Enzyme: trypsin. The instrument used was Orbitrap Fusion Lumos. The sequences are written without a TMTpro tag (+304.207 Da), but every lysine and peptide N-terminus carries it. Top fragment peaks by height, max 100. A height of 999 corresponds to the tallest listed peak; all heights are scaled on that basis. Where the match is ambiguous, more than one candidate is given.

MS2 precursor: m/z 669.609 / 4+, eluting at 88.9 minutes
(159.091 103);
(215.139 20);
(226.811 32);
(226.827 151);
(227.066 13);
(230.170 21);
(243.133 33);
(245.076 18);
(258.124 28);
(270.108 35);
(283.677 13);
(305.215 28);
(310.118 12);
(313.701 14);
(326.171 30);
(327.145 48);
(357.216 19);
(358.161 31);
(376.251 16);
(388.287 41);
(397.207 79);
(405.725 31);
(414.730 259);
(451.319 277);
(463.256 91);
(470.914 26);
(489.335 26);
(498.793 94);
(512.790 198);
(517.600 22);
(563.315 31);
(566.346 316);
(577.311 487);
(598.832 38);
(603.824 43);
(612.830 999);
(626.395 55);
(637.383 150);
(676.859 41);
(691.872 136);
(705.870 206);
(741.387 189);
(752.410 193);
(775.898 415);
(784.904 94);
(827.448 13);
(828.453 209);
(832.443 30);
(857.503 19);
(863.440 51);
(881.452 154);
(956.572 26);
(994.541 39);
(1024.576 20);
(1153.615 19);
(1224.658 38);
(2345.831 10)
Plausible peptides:
* ALHSDPVEAWASIIEDADK [confident]
PTMs: only the fixed ones
Formula: C107[13C]14H189N25[15N]4O38
Explained intensity: 86%
Backbone bonds with an ion: 18 of 18
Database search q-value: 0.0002
Order not fixed by the main ion series: none
Matched peaks: 451.319 (y1 +K), 566.346 (y2 +D), 283.677 (y2^2), 637.383 (y3 +A), 752.410 (y4 +D), 881.452 (y5 +E), 994.541 (y6 +I), 376.251 (b1 +A), 489.335 (b2 +L), 626.395 (b3 +H), 313.701 (b3^2), 357.216 (b4^2 +S), 828.453 (b5 +D), 414.730 (b5^2), 463.256 (b6^2 +P), 1024.576 (b7 +V), 512.790 (b7^2), 1153.615 (b8 +E), 577.311 (b8^2), 1224.658 (b9 +A), 612.830 (b9^2), 705.870 (b10^2 +W), 741.387 (b11^2 +A), 784.904 (b12^2 +S), 863.440 (y5-H2O), 405.725 (b5-H2O^2), 603.824 (b9-H2O^2), 775.898 (b12-H2O^2), 832.443 (b13-H2O^2), 215.139 (int IE-CO), 227.066 (int ED-H2O), 243.133 (int IE), 245.076 (int ED), 258.124 (int AW), 326.171 (int PVE), 358.161 (int IED), 397.207 (int PVEA), 159.091 (imm(W)), 305.215 (cleaved tag)